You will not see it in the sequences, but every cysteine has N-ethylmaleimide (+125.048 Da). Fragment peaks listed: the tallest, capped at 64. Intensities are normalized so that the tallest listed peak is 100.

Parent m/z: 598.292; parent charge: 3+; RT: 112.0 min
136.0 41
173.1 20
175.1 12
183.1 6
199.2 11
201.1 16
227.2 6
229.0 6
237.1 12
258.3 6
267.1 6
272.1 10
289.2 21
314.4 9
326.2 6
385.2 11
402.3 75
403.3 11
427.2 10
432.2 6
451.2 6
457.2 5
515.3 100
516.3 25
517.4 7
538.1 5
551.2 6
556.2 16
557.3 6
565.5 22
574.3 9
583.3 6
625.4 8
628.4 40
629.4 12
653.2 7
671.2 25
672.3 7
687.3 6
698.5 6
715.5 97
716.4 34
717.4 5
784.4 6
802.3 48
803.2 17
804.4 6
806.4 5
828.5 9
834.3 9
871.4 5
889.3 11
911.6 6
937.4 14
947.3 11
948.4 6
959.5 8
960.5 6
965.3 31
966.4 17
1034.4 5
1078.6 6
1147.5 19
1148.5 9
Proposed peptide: MPCTEDYLSLILNR (firm)
Modifications: only the fixed ones | Theoretical neutral mass: 1791.8535 Da | Intensity explained: 71% | Bond coverage: 11 of 13 | Source protein: Albumin (ALB, P02769) | Organism: Bos taurus | Measured neutral mass: 1791.854 Da
Fragment annotation: Y immonium = 136.0, y1 = 175.1, a2 = 201.1, b2 = 229.0, y4(2+) = 258.3, y2-NH3 = 272.1, y2 = 289.2, y3-NH3 = 385.2, y3 = 402.3, y3 iso1 = 403.3, b3 = 457.2, y4 = 515.3, y4 iso1 = 516.3, b9-H2O(2+) = 574.3, b9(2+) = 583.3, y5 = 628.4, y5 iso1 = 629.4, b5 = 687.3, y6 = 715.5, y6 iso1 = 716.4, b6 = 802.3, b6 iso1 = 803.2, y7 = 828.5, b7-H2O = 947.3, b7-H2O iso1 = 948.4, b7 = 965.3, b7 iso1 = 966.4, b8 = 1078.6, b9-H2O = 1147.5, b9-H2O iso1 = 1148.5

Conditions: Species listed for the study: Homo sapiens and Mus musculus. Conditions of this sample: extract: in-gel tryptic digest. Digested with trypsin. Which instrument and fragmentation? Orbitrap Fusion Lumos and HCD. MS2 resolution: low (0.5 m/z tolerance).